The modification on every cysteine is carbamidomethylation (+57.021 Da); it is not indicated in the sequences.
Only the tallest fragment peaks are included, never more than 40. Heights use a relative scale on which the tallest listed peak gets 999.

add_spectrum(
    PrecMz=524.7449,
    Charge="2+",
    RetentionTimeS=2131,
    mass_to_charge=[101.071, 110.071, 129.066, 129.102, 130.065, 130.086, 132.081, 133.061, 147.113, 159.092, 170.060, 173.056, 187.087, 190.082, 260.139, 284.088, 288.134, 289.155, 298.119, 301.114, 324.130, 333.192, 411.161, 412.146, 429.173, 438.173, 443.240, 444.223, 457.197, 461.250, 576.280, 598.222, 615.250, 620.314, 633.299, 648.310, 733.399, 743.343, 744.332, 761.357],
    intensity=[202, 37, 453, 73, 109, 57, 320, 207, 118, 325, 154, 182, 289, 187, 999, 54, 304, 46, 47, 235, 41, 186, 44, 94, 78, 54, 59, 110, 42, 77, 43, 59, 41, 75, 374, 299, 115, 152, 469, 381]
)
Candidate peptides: {"TWQGDQWK": "confident, 99%"}
Modifications: none
Formula: C48H65N13O14
Monoisotopic mass: 1047.4774 Da
Bonds covered: 6 of 7
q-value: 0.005
Observed mass: 1047.475 Da
Order not fixed by the main ion series: T1-W2
Peak annotations: imm Q 101.071, y1-H2O 129.102, y1-NH3 130.086, y1 147.113, imm W 159.092, internal-GD 173.056, a2 260.139, b2 288.134, internal-QGD 301.114, y2 333.192, internal-QGDQ 429.173, y3-H2O 443.240, y3-NH3 444.223, y3 461.250, y4 576.280, y5 633.299, y6-H2O 743.343, y6-NH3 744.332, y6 761.357

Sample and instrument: Enzyme: trypsin. The fragmentation method was HCD, and the measurements were made on Orbitrap Fusion Lumos.